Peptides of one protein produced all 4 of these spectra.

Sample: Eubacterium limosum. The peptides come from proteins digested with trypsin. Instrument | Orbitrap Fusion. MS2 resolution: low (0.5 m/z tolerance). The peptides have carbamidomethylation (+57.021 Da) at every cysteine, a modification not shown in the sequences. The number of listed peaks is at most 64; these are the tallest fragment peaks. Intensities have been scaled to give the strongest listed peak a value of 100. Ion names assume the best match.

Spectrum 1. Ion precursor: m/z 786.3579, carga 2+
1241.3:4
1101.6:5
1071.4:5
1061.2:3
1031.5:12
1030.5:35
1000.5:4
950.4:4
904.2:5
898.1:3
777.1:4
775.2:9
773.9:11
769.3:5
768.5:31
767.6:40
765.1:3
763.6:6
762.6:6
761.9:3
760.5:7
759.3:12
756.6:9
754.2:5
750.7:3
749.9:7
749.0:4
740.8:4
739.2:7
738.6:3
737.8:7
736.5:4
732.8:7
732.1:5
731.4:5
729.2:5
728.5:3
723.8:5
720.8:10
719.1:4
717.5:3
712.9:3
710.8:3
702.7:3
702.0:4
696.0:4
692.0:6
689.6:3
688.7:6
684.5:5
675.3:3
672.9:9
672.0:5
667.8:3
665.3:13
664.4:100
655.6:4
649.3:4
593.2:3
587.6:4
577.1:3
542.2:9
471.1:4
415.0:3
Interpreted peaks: 471.1: b4, 542.2: b5, 664.4: y13++, 675.3: y7, 1030.5: y10, 1031.5: y10 iso1, 1101.6: y11
Call: DEPEAPEEGSEALAK (very strong, 99%)

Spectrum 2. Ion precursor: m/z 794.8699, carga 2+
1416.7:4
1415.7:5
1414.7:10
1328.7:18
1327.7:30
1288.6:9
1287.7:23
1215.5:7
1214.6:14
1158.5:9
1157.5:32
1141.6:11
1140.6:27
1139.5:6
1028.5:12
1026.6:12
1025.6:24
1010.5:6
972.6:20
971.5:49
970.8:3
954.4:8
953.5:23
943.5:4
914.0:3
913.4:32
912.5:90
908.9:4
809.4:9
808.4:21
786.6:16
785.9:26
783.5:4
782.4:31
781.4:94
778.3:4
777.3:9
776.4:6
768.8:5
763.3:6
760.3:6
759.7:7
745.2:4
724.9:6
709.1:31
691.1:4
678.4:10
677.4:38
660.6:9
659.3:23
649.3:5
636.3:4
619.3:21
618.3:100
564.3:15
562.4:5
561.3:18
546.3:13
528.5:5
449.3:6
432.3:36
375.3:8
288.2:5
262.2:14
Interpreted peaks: 262.2: y2, 375.3: y3, 432.3: y4, 449.3: b4, 546.3: b5-H2O, 561.3: y5, 562.4: y5 iso1, 564.3: b5, 618.3: y6, 619.3: y6 iso1, 649.3: a6, 659.3: b6-H2O, 677.4: b6, 678.4: b6 iso1, 709.1: y12++, 781.4: y7, 782.4: y7 iso1, 785.9: precursor-H2O++, 808.4: b7, 809.4: b7 iso1, 912.5: y8, 913.4: y8 iso1, 943.5: a8, 953.5: b8-H2O, 971.5: b8, 972.6: b8 iso1, 1010.5: b9-H2O, 1025.6: y9, 1026.6: y9 iso1, 1028.5: b9, 1139.5: b10-H2O, 1140.6: y10, 1141.6: y10 iso1, 1157.5: b10, 1158.5: b10 iso1, 1214.6: b11, 1215.5: b11 iso1, 1287.7: y11, 1288.6: y11 iso1, 1327.7: b12, 1328.7: b12 iso1, 1414.7: b13, 1415.7: b13 iso1
Call: TAEFDIMYGEGISR (very strong, 99%)

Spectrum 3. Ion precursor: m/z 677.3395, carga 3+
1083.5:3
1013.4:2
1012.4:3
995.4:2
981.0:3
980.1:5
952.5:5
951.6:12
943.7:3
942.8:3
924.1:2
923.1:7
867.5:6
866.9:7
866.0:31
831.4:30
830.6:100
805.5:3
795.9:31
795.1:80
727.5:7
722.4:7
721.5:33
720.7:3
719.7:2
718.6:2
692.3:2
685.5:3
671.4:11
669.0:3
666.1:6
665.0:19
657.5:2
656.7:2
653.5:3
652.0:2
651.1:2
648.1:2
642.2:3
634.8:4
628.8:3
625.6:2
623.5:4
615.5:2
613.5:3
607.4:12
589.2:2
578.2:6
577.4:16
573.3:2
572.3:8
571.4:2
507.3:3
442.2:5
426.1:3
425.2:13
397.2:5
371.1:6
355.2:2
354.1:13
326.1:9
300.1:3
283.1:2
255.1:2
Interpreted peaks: 300.1: b4, 354.1: b5-NH3, 355.2: b5-NH3 iso1, 371.1: b5, 425.2: b6-NH3, 426.1: b6-NH3 iso1, 442.2: b6, 572.3: b7-NH3 or y10++, 577.4: y5, 578.2: y5 iso1, 589.2: b7, 607.4: y11++, 665.0: y12++, 671.4: precursor-H2O+++, 692.3: y6, 721.5: y13++, 727.5: b15++, 795.1: y14++, 805.5: y7, 830.6: y15++, 866.0: y16++, 923.1: y17++, 951.6: y18++, 980.1: y19++
Call: AGGNAAFIDAEHALDPVYAK (very strong, 99%)

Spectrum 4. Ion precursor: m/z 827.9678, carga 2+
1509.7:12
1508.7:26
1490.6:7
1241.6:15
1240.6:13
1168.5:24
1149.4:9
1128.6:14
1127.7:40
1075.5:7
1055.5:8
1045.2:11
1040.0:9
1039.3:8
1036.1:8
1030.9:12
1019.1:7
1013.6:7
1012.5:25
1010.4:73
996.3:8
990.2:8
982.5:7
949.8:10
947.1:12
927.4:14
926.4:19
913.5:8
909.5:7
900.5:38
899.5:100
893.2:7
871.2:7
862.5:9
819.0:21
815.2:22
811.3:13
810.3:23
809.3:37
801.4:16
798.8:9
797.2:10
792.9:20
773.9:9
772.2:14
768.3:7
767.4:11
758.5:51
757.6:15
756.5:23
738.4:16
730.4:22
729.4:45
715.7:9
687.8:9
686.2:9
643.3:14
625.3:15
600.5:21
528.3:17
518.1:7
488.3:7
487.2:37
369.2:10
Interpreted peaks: 487.2: y4, 488.3: y4 iso1, 528.3: b5, 600.5: y5, 625.3: b6-H2O, 643.3: b6, 729.4: y6, 730.4: y6 iso1, 738.4: b7-H2O, 756.5: b7, 809.3: b8-H2O, 810.3: b8-H2O iso1, 819.0: precursor-H2O++, 899.5: y8, 900.5: y8 iso1, 909.5: b9-NH3, 926.4: b9, 927.4: b9 iso1, 1012.5: y9, 1013.6: y9 iso1, 1055.5: b10, 1127.7: y10, 1128.6: y10 iso1, 1168.5: b11, 1240.6: y11, 1490.6: b14-H2O, 1508.7: b14, 1509.7: b14 iso1
Call: EGDILDIAVELNIIK (very strong, 99%)

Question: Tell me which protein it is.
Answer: Protein RecA (recA, A0ABT5UK38).

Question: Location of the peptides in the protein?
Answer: AGGNAAFIDAEHALDPVYAK (101-120), TAEFDIMYGEGISR (272-285), EGDILDIAVELNIIK (286-300), DEPEAPEEGSEALAK (346-360).

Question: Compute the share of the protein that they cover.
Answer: That is 64 of 386 residues, so 17%.